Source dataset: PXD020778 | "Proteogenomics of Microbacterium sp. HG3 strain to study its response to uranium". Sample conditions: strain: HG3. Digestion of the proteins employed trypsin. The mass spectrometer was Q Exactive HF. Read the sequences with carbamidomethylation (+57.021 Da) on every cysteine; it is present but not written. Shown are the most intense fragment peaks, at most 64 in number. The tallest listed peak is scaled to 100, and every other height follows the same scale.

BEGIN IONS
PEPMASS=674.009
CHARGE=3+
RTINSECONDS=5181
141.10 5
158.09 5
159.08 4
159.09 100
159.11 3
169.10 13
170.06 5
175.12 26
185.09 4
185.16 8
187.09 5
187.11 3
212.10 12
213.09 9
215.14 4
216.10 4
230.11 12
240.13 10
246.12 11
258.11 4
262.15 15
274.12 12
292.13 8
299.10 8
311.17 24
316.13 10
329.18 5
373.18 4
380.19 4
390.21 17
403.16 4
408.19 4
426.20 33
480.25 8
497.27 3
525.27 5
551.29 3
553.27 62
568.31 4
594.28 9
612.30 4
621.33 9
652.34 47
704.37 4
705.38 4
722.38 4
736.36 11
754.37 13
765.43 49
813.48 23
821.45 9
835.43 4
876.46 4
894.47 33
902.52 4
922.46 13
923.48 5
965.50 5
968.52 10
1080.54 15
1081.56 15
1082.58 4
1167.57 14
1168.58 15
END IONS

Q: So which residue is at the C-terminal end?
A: Arginine, written R.

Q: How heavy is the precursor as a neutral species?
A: In daltons, 2019.005, from (m/z − 1.00728) × 3.

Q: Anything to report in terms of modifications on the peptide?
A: Negative.

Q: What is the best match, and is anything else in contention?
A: QTVPAAADVSWELVYQSR, almost certain, 99%

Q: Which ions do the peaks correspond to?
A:
- 141.10: int(PA-CO)
- 158.09: y1-NH3
- 159.09: imm W
- 169.10: int(PA)
- 175.12: y1
- 187.11: int(VS)
- 212.10: b2-H2O
- 213.09: b2-NH3
- 230.11: b2
- 240.13: int(PAA)
- 246.12: int(SW-CO)
- 258.11: int(AAD)
- 262.15: y2
- 274.12: int(SW)
- 292.13: int(YQ)
- 311.17: b3-H2O
- 316.13: int(WE)
- 329.18: b3
- 373.18: y3-NH3
- 390.21: y3
- 403.16: int(SWE)
- 426.20: int(PAAAD)
- 480.25: b5-NH3
- 497.27: b5
- 525.27: int(PAAADV)
- 551.29: b6-NH3
- 553.27: y4
- 568.31: b6
- 621.33: b7-H2O
- 652.34: y5
- 736.36: b8-H2O
- 754.37: b8
- 765.43: y6
- 835.43: b9-H2O
- 876.46: y7-H2O
- 894.47: y7
- 922.46: b10-H2O
- 1080.54: y8
- 1167.57: y9
- 1168.58: y9 13C

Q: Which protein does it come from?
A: Coproporphyrin III ferrochelatase (cpfC, A0AAJ6AQV1, Microbacterium maritypicum), residues 250 to 267 (not unique: other genes encoding it, 2).

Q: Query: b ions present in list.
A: b2, b3, b5, b6 and b8.